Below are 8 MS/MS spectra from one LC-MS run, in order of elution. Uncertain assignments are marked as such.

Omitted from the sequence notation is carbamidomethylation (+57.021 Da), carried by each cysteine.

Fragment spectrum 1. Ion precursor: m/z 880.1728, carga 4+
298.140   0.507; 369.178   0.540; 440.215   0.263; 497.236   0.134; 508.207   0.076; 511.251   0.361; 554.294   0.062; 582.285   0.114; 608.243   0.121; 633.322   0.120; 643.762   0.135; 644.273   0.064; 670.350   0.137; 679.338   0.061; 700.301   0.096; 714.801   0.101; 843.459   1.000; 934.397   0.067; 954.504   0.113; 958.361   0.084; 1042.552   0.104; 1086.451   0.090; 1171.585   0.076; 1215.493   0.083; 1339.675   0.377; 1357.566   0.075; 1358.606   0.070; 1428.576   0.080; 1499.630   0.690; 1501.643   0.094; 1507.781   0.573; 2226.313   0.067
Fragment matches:
633.322 → y(6)
843.459 → y(8) +PL
1042.552 → y(10) +AQ
1171.585 → y(11) +E
1339.675 → y(13) +PA
670.350 → y(13)++
1507.781 → y(15) +PA
700.301 → b(7)
508.207 → b(10)++ +EEG
1086.451 → b(11) +A
1215.493 → b(12) +E
608.243 → b(12)++
643.762 → b(13)++ +A
1357.566 → b(14) +A
1428.576 → b(15) +A
714.801 → b(15)++
1499.630 → b(16) +A
934.397 → b(20)++
954.504 → y(9)-NH3
298.140 → internal PAE
369.178 → internal APAE
440.215 → internal PAEAA
497.236 → internal PAEAQ
511.251 → internal PAEAAA
Best hit: N[+0.9840]GRDGAQEEGAEAAAAPAEAAAPAPAEAQPLGDVTNK via the M+1 peak
Match confidence: 0.80
Not ruled out: NGRDGAQ[+0.9840]EEGAEAAAAPAEAAAPAPAEAQPLGDVTNK via the M+1 peak (0.10)

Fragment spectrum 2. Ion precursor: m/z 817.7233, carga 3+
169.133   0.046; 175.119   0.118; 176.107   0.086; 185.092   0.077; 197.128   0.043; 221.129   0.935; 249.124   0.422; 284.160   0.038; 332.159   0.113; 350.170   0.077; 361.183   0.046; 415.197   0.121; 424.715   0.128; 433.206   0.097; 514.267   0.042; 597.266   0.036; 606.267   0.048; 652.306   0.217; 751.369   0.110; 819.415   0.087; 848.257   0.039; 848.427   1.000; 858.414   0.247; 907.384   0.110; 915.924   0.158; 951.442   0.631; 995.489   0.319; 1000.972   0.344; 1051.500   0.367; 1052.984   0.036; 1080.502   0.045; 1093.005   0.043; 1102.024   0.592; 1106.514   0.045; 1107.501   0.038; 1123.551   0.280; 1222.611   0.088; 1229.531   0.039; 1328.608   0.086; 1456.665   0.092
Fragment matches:
175.119 → y(1) +R
361.183 → y(3) +GE
652.306 → y(5) +YQ
751.369 → y(6) +V
848.427 → y(7) +P
424.715 → y(7)++
995.489 → y(8) +F
1123.551 → y(9) +Q
1222.611 → y(10) +V
915.924 → y(15)++
951.442 → y(16)++ +A
1000.972 → y(17)++ +V
1051.500 → y(18)++ +T
1102.024 → y(19)++ +T
249.124 → b(2) +TF
350.170 → b(3) +T
1229.531 → b(11)
1328.608 → b(12) +V
1456.665 → b(13) +Q
1106.514 → y(9)-NH3
1093.005 → y(19)-H2O++
332.159 → b(3)-H2O
433.206 → b(4)-H2O
221.129 → a(2)
169.133 → internal PV-CO
197.128 → internal PV
Best hit: TFTTVADNQQTVQFPVYQGER, carrying a sodium ion in place of a proton (+21.982 Da) at an undetermined site
Match confidence: 0.90

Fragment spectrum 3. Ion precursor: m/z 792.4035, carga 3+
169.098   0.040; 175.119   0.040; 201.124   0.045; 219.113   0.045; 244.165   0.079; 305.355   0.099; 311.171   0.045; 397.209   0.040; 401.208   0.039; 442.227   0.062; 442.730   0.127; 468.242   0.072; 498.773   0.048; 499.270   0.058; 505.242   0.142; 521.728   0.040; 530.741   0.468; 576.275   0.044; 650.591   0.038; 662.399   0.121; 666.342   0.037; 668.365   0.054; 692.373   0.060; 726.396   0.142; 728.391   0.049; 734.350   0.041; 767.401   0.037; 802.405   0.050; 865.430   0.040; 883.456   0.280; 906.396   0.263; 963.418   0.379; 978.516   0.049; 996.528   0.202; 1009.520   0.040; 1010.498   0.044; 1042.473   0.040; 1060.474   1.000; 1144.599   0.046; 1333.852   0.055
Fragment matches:
244.165 → y(2) +PK
505.242 → y(4) +TC
576.275 → y(5) +A
734.350 → y(7) +GT
906.396 → y(9) +N[+0.9840]G
963.418 → y(10) +G
1060.474 → y(11) +P
530.741 → y(11)++
201.124 → b(2) +LS
883.456 → b(9)
996.528 → b(10) +I
1042.473 → y(11)-H2O
521.728 → y(11)-H2O++
311.171 → b(3)-H2O
666.342 → b(7)-NH3
865.430 → b(9)-H2O
978.516 → b(10)-H2O
169.098 → internal PA
219.113 → internal FA
397.209 → internal PAVE
468.242 → internal PAVEA
Best hit: LSQSPAVEAIFAVPGN[+0.9840]GGTATCPK via the M+2 peak
Match confidence: 0.90
Modifications: deamidation on N16; Calculated mass: 2372.1682 Da

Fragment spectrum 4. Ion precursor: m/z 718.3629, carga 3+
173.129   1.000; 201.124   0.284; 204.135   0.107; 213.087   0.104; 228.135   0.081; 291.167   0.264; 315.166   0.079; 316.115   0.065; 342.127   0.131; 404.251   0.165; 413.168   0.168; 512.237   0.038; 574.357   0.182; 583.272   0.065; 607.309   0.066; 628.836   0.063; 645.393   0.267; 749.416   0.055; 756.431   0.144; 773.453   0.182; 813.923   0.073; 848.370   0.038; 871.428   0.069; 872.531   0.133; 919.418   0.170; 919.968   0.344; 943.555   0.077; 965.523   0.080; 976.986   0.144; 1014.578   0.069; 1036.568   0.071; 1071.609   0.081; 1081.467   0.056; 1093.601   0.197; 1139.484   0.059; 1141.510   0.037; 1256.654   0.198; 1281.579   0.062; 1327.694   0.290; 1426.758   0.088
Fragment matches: -
Best hit: no confident match

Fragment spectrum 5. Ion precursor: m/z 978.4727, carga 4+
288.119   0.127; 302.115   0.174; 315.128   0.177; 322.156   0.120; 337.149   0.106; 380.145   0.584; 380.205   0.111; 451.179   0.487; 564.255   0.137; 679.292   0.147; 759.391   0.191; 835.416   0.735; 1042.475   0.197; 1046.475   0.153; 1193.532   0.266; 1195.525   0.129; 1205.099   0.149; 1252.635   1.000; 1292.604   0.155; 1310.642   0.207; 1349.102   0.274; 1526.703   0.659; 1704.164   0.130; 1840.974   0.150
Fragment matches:
759.391 → y(7)
380.205 → y(7)++
1046.475 → y(10) +GDD
1193.532 → y(11) +F
1292.604 → y(12) +V
1526.703 → y(14) +PH
1042.475 → y(19)++
1252.635 → y(23)++
835.416 → y(23)+++
380.145 → b(3) +YTD
451.179 → b(4) +A
564.255 → b(5) +I
679.292 → b(6) +D
288.119 → internal TDA
302.115 → internal DW
315.128 → internal AQD
Best hit: YTDAIDWLNAQDPPILNEEGKPHVFGDDIAEAAER via the M+1 peak
Match confidence: 0.80
Not ruled out: YTDAIDWLN[+0.9840]AQDPPILNEEGKPHVFGDDIAEAAER (0.05)
The extra dalton could be deamidation or an isotope peak.

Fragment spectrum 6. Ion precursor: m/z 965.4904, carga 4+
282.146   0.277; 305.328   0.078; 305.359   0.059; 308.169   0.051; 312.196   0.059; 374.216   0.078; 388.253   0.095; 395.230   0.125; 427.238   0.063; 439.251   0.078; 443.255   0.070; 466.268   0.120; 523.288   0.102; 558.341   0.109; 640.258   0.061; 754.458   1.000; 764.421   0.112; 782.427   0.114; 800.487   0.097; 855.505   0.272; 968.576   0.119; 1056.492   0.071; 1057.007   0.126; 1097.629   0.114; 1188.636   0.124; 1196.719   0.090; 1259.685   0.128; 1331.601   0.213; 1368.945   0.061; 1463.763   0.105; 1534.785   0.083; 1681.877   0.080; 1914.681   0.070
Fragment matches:
374.216 → y(4)
558.341 → y(6) +AL
754.458 → y(8) +PV
855.505 → y(9) +T
968.576 → y(10) +L
1097.629 → y(11) +E
1196.719 → y(12) +V
308.169 → b(3) +GHI
1331.601 → b(25)++
Best hit: GHIVADEYQNTSVDNIYALGDVTGEVELTPVALAAGR via the M+1 peak
Match confidence: 0.55

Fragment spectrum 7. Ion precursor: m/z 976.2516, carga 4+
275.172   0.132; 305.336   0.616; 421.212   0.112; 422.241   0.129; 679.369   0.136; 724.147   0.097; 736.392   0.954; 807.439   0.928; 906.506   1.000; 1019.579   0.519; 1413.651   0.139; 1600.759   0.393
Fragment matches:
275.172 → y(3) +GAK
422.241 → y(4) +F
679.369 → y(7) +SAV
736.392 → y(8) +G
807.439 → y(9) +A
906.506 → y(10) +V
1019.579 → y(11) +I
421.212 → b(3) +EKY
1600.759 → b(15)
1413.651 → b(13)-NH3
Best hit: EKYPDLNIEVDGGLGPGTIDQAADAGANVIVAGSAVFGAK via the M+2 peak
Match confidence: 0.50
Not ruled out: EKYPDLN[+0.9840]IEVDGGLGPGTIDQAADAGANVIVAGSAVFGAK via the M+1 peak (0.05)
The extra dalton could be deamidation or an isotope peak.

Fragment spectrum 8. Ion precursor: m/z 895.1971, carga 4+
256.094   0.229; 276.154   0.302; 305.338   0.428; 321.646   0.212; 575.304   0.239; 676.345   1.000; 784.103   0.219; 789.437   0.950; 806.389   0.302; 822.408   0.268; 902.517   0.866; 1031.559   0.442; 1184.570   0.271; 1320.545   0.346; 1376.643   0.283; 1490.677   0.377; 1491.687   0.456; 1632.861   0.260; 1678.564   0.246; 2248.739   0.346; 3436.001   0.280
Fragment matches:
276.154 → y(2) +EK
575.304 → y(5) +DAI
676.345 → y(6) +T
789.437 → y(7) +I
902.517 → y(8) +L
1031.559 → y(9) +E
806.389 → b(8)
1490.677 → b(16)
1491.687 → b(16) isotope
Best hit: KYGQSAGNVGDEGGVAPDIQTADEALELITDAIEK via the M+3 peak
Match confidence: 0.60

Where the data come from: The origin of the sample is Verticillium dahliae JR2. Sample conditions: strain: JR2; material: vegetative mycelium; medium: potato dextrose medium; time: 72 h growth; extract: GFP-Trap affinity pull-down eluate. enzyme=trypsin. Instrument: Q Exactive HF, HCD.